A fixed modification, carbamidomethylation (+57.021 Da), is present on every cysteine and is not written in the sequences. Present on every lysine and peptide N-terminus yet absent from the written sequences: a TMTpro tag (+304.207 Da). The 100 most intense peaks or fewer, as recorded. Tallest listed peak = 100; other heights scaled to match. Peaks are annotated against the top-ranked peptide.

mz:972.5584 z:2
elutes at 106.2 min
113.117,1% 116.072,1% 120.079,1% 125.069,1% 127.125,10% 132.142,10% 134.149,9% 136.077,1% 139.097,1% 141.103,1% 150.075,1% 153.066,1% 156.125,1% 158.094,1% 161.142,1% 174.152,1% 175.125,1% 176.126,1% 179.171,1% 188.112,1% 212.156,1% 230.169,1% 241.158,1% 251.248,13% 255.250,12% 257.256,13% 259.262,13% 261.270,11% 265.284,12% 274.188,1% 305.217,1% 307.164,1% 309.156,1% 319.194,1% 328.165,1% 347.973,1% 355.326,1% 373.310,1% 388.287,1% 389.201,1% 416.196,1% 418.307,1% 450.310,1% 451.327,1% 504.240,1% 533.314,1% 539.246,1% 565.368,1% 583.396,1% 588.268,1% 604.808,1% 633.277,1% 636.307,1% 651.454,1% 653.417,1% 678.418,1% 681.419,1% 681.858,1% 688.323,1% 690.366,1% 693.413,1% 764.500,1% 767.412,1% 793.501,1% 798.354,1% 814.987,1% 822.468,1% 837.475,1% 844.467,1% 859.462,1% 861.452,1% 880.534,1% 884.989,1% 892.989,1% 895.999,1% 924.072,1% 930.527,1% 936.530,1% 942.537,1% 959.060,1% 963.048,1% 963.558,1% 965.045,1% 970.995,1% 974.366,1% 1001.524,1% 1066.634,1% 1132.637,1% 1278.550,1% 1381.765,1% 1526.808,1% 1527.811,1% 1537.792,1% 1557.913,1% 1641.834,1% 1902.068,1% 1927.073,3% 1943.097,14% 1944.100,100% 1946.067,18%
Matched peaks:
- imm F, 120.079
- reporter ion, 127.125
- reporter ion, 132.142
- reporter ion, 134.149
- y1-17, 158.094
- y2, 274.188
- intact tag, 305.217
- y4, 504.240
- b2, 565.368
- y5, 633.277
- y9-17(2+), 681.858
- y9(2+), 690.366
- p-18(2+), 963.558
- y10, 1526.808
- y10+i, 1527.811
- p, 1944.100
Candidates, best first:
1. LFNLSKEDDVR | 60%
Measured neutral mass: 1943.102 Da

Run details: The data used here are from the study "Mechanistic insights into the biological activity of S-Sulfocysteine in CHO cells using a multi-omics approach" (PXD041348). Sampled organism(s): Cricetulus griseus. Experimental condition: run type: fraction series; strain: CHO-K1 GS; material: cells; extract: tryptic peptides, high pH reversed-phase fraction; fraction: fraction 3. The digest was prepared with trypsin. Data were collected on timsTOF Pro.